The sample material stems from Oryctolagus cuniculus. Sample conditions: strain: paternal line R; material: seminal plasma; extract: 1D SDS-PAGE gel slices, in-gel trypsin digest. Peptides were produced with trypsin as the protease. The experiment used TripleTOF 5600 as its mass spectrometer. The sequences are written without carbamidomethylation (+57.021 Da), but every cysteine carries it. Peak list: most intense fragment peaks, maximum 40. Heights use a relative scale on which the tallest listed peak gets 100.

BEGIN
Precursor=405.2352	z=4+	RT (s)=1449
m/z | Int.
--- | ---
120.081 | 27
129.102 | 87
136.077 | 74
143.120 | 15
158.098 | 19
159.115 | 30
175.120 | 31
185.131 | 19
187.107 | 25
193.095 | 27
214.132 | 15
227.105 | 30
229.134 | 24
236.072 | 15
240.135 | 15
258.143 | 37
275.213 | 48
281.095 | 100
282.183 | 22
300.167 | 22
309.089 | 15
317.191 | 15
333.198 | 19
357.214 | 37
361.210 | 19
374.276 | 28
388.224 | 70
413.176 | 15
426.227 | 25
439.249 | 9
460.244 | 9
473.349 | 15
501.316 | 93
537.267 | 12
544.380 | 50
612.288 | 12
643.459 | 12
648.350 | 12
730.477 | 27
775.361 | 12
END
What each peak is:
m/z 275.21: y2
m/z 374.28: y3
m/z 473.35: y4
m/z 544.38: y5
m/z 643.46: y6
m/z 730.48: y7
m/z 426.23: b4
m/z 612.29: b6
m/z 775.36: b7
m/z 129.10: y1-H2O
m/z 537.27: b5-H2O
m/z 240.14: int. SVA-H2O
m/z 258.14: int. SVA
m/z 357.21: int. SVAV
m/z 136.08: immonium Y
Ranked matches:
- KAPEEGYLSVAVVKK (99%)
Chemical formula: C74H124N18O22
Calculated mass: 1616.9138 Da
Precursor mass error: -1.3 ppm
Backbone bonds with an ion: 9 of 14
Neutral mass: 1616.912 Da
Order not fixed by the main ion series: K1-E4, E5-G6